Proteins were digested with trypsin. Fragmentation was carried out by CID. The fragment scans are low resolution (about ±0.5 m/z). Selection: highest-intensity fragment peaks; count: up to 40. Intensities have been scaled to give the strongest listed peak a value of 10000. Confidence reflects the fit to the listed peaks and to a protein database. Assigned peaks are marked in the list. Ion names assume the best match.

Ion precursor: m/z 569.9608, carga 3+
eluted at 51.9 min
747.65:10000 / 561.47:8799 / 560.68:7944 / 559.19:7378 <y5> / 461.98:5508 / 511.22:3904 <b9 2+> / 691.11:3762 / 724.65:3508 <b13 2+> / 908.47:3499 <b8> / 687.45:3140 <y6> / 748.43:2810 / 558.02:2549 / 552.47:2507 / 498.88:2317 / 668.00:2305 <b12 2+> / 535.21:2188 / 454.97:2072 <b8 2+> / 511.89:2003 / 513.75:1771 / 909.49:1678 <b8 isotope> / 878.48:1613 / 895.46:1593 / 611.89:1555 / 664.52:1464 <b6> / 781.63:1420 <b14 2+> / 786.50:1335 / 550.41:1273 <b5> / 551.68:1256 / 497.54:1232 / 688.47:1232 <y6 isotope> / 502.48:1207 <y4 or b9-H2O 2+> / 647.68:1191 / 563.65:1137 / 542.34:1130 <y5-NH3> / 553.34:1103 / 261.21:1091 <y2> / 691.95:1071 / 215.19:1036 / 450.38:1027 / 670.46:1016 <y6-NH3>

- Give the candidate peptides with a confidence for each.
  HAVIENEDIQGQINK (confidence 99%)

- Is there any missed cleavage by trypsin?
  No site was missed.